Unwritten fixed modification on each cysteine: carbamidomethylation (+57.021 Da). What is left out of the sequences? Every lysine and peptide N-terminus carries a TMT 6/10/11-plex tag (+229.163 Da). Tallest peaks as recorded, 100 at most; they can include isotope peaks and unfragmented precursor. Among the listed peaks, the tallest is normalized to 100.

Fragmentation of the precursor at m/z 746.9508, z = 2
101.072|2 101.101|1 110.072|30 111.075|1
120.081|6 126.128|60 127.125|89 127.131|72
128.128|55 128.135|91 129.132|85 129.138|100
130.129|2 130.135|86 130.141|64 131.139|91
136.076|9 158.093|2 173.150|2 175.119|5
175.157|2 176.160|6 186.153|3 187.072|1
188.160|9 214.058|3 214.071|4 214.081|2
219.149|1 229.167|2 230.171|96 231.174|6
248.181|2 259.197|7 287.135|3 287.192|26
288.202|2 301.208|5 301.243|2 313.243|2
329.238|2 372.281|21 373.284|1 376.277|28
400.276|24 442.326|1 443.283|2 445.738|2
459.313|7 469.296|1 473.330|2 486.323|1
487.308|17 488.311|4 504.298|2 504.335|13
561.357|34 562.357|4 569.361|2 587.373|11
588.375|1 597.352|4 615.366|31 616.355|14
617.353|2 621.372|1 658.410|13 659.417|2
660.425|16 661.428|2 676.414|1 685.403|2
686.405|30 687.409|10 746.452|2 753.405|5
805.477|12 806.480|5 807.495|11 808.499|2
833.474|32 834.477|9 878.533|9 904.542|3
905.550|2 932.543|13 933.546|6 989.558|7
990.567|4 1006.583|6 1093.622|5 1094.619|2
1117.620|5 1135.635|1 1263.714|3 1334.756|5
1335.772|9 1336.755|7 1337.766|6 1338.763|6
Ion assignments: 129.138 -> tag reporter, 230.171 -> whole tag, 131.139 -> tag reporter, 128.135 -> tag reporter, 127.125 -> tag reporter, 130.135 -> tag reporter, 129.132 -> tag reporter, 127.131 -> tag reporter, 130.141 -> tag reporter, 126.128 -> tag reporter, 128.128 -> tag reporter, 561.357 -> y3, 833.474 -> b6, 615.366 -> b4, 686.405 -> b5, 376.277 -> y1, 287.192 -> b1, 400.276 -> b2, 372.281 -> a2, 487.308 -> b3, 660.425 -> y4, 658.410 -> a5, 504.335 -> y2, 932.543 -> b7, 805.477 -> a6, 587.373 -> a4, 807.495 -> y5, 687.409 -> b5 13C, 834.477 -> b6 13C, 878.533 -> y6, 989.558 -> b8, 459.313 -> a3, 259.197 -> a1, 1006.583 -> y7, 231.174 -> whole tag 13C, 933.546 -> b7 13C, 120.081 -> imm. F, 1093.622 -> y8, 806.480 -> a6 13C, 1117.620 -> b9, 562.357 -> y3 13C, 488.311 -> b3 13C, 990.567 -> b8 13C, 597.352 -> b4-H2O, 287.135 -> int SQA, 904.542 -> a7, 808.499 -> y5 13C, 130.129 -> tag reporter, 661.428 -> y4 13C, 905.550 -> a7 13C, 659.417 -> a5 13C, 1094.619 -> y8 13C, 101.072 -> imm. Q, 373.284 -> a2 13C, 469.296 -> b3-H2O, 588.375 -> a4 13C, 486.323 -> y2-H2O
Proposed sequence: GLSQAFVGQK
Est. probability: 0.99
Close rivals: n/a
Explained intensity: 89%; From protein: Filamin-C (Flnc, Q8VHX6); Termini: one end was not made by the enzyme

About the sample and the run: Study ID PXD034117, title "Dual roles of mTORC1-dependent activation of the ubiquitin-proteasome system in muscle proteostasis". Material from Mus musculus was analysed. Proteolysis: trypsin. Spectra from Q Exactive HF.